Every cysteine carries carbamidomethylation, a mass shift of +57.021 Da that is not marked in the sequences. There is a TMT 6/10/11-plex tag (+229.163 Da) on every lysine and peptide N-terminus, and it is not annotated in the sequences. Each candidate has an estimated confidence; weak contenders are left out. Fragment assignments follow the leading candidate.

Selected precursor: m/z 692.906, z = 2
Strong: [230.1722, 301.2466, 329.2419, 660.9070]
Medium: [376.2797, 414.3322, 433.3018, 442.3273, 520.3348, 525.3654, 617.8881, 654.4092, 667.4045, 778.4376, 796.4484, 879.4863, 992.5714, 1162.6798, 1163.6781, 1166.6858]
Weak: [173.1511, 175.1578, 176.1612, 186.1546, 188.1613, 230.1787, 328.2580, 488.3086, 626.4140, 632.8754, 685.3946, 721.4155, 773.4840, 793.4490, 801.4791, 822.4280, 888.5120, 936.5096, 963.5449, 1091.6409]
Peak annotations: 230.1722 is tag ion; 301.2466 is a1; 329.2419 is b1; 376.2797 is y1; 414.3322 is a2; 433.3018 is y2; 442.3273 is b2; 520.3348 is y3; 525.3654 is b3-CH4SO; 654.4092 is b4-CH4SO; 660.9070 is parent-CH4SO++; 667.4045 is y4; 778.4376 is y5-H2O; 796.4484 is y5; 801.4791 is b5-CH4SO; 879.4863 is y6-CH4SO; 888.5120 is b6-CH4SO; 992.5714 is y7-CH4SO
First choice: VIM(+15.99)EFSGK
Probability correct: 0.99
Modified residues: oxidation on M3; Formula: C57[13C]8H107N11[15N]2O17S; Bond coverage: 7 of 7; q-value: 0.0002; Measured neutral mass: 1383.797 Da

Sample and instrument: Species of origin: Desulfitobacterium hafniense DCB-2. Sample details: strain: DCB-2; material: cells; extract: OFF-Gel peptide fraction; fraction: 07. The digestion used trypsin. Instrument used: Orbitrap Fusion Lumos. Fragmentation used: HCD.